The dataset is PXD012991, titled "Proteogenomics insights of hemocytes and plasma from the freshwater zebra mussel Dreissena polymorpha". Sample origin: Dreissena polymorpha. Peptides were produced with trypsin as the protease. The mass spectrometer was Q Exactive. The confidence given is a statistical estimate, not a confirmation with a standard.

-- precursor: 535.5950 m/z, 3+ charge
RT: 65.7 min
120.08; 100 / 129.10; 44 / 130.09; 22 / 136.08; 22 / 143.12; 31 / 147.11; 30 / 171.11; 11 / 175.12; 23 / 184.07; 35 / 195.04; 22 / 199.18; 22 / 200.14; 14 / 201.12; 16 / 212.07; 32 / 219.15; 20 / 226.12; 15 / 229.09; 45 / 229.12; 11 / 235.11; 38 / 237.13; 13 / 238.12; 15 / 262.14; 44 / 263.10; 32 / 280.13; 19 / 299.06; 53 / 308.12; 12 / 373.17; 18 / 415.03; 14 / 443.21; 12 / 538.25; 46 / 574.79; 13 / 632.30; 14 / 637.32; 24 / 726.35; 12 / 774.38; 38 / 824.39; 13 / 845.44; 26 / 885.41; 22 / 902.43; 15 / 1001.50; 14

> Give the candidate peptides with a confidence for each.
NNIDFVQHVFEDK
Certainty: 99%

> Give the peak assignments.
120.08 [imm(F)]; 129.10 [y1-H2O]; 130.09 [y1-NH3]; 147.11 [y1]; 201.12 [int(ID-CO)]; 212.07 [b2-NH3]; 229.09 [b2]; 229.12 [int(ID)]; 235.11 [int(DF-CO)]; 237.13 [int(HV)]; 262.14 [y2]; 263.10 [int(DF)]; 373.17 [y3-H2O]; 443.21 [y7-NH3 2+]; 538.25 [y4]; 574.79 [y9 2+]; 632.30 [y10 2+]; 637.32 [y5]; 774.38 [y6]; 885.41 [y7-NH3]; 902.43 [y7]; 1001.50 [y8]